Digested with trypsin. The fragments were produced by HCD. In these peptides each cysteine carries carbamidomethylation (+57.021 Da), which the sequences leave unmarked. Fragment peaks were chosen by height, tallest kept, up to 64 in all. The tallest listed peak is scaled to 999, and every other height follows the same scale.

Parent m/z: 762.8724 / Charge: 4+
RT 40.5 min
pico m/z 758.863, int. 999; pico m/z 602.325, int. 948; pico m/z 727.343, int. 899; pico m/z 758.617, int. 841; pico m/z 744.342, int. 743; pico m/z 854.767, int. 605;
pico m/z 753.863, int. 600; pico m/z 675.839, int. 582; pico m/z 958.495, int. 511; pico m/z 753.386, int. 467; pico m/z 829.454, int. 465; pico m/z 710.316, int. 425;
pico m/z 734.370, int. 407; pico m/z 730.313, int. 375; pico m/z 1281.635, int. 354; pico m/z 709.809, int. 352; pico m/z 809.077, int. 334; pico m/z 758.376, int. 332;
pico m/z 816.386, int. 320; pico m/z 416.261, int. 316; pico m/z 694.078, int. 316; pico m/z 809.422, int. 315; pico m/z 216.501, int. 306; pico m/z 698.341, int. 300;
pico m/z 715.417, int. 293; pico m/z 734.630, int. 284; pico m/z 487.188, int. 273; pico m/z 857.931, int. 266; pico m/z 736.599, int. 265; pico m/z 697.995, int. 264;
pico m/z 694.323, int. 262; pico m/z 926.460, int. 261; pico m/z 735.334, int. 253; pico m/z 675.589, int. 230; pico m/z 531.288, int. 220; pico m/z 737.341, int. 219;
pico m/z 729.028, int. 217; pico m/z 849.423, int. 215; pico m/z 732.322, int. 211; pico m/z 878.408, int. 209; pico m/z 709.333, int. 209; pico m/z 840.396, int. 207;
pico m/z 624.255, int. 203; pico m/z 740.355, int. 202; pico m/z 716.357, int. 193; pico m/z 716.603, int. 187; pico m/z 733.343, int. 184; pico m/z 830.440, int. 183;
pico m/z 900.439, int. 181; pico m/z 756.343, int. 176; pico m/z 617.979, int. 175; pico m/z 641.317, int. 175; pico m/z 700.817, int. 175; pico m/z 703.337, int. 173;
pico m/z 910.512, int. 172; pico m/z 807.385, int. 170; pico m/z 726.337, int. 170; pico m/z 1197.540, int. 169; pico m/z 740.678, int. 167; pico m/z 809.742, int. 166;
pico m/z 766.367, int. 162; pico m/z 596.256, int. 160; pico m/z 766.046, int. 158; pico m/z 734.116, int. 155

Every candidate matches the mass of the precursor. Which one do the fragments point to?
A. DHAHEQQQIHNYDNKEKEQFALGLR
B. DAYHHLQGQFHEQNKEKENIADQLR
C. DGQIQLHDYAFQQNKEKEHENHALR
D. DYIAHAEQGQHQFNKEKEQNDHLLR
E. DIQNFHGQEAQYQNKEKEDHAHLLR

B, DAYHHLQGQFHEQNKEKENIADQLR.

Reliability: 0.99
Peak identities: {"y3 +QLR": 416.261, "y4 +D": 531.288, "y5 +A": 602.325, "y6 +I": 715.417, "y7 +N": 829.454, "y8 +E": 958.495, "y14++": 857.931, "y15++ +H": 926.460, "y15+++": 617.979, "y20+++": 809.077, "y21++ +H": 1281.635, "y21+++": 854.767, "y22+++ +H": 900.439, "y22++++": 675.589, "y23++++ +Y": 716.357, "y24++++ +A": 734.116, "b4": 487.188, "b5 +H": 624.255, "b6 +L": 737.341, "b10": 1197.540, "b12++ +HE": 732.322, "b18+++": 740.678, "b20+++ +NI": 816.386, "b22+++ +AD": 878.408, "y14-NH3++": 849.423, "a5": 596.256, "prec-H2O++++": 758.376, "prec-NH3++++": 758.617, "y22++++ 13C": 675.839, "y23++++ 13C": 716.603, "y24++++ 13C": 734.370, "prec-NH3++++ 13C": 758.863}